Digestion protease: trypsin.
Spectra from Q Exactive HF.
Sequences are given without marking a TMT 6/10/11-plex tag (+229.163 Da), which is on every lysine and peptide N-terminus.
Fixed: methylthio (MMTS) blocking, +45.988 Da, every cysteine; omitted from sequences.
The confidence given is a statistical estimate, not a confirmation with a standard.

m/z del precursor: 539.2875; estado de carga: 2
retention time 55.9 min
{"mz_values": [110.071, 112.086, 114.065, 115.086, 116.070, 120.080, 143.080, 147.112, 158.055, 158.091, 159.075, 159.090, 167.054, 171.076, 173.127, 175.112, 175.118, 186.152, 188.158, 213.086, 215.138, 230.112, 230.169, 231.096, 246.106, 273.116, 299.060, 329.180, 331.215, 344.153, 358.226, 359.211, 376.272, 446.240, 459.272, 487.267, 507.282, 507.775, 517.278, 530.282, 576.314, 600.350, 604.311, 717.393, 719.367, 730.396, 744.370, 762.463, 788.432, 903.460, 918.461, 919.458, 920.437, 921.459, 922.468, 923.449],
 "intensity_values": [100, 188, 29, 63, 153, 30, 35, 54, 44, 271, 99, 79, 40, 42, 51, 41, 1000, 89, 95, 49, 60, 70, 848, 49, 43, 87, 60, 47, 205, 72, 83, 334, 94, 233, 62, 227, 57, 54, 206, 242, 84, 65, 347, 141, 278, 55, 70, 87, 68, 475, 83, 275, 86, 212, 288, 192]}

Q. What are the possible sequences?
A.
1. ESASLADR, probability 99%

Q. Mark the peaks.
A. {"175.118": "y1", "230.169": "cleaved tag", "903.460": "b7", "604.311": "b4", "359.211": "b1", "719.367": "y7", "158.091": "y1-NH3", "530.282": "prec-H2O++", "446.240": "b2", "517.278": "b3", "331.215": "a1", "112.086": "immonium R-NH3", "717.393": "b5", "159.075": "internal SA", "273.116": "y2-NH3", "576.314": "a4", "344.153": "y3-NH3", "788.432": "b6", "246.106": "internal SAS"}

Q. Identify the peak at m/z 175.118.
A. m/z 175.118 represents y1, namely the last residue (R), charge 1+.

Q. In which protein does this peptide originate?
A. Ecotropic viral integration site 5 (Evi5, A0A8I5ZM01, Rattus norvegicus), residues 477 to 484 (shared; other genes: 1).

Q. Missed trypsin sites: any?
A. No site was missed.

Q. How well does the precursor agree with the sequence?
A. The calculated value is m/z 539.2905, and the resulting error is -5.6 ppm.